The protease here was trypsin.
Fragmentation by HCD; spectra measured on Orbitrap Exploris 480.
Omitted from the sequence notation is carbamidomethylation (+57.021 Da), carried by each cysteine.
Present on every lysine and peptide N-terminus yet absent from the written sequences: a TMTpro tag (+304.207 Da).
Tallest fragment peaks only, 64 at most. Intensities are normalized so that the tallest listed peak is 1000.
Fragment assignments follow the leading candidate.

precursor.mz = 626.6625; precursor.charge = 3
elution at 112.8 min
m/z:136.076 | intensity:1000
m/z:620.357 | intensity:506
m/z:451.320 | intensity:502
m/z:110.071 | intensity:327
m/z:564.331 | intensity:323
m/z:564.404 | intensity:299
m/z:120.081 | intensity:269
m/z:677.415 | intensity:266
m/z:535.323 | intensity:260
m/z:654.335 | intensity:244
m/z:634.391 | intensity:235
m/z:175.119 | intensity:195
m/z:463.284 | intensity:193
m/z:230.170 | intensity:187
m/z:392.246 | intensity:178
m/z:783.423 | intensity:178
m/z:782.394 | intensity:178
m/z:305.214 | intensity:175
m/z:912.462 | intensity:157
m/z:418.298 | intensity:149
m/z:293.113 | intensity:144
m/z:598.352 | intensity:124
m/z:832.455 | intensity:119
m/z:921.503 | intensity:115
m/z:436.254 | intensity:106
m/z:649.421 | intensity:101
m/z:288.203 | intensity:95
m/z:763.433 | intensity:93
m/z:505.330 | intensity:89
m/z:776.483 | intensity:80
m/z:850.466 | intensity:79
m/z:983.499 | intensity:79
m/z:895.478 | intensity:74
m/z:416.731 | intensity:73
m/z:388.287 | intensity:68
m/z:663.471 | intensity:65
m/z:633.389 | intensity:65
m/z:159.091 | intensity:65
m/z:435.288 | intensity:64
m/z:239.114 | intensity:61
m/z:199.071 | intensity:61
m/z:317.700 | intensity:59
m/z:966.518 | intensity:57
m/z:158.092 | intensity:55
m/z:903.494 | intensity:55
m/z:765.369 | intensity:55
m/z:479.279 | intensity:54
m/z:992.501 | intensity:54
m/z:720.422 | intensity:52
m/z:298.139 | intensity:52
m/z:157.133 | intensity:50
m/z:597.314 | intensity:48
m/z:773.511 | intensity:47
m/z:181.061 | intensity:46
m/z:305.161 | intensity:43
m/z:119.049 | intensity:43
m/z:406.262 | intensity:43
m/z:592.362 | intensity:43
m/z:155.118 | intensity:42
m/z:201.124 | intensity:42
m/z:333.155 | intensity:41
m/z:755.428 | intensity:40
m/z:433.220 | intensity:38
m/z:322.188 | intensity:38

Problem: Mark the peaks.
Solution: 120.081 [imm(F)] | 136.076 [imm(Y)] | 158.092 [y1-NH3] | 175.119 [y1] | 293.113 [int(YE)] | 305.161 [y2-NH3] | 305.214 [cleaved tag] | 322.188 [y2] | 333.155 [int(QGF)] | 392.246 [b1] | 433.220 [y3-NH3] | 505.330 [b2] | 592.362 [a3] | 597.314 [y4] | 620.357 [b3] | 654.335 [y5] | 755.428 [a4] | 765.369 [y6-NH3] | 782.394 [y6] | 783.423 [b4] | 895.478 [y7] | 912.462 [b5] | 966.518 [y8] | 983.499 [b6]

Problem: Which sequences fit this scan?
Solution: SLDYEALQGFQFR
Probability: 0.99
Alternatives: none close
Probably mixed in: MVVESAYEVIK, charge 3, m/z 626.03; its peaks: 451.320 [y1] | 535.323 [b2] | 564.404 [y2] | 634.391 [b3] | 663.471 [y3] | 763.433 [b4] | 850.466 [b5] | 921.503 [b6]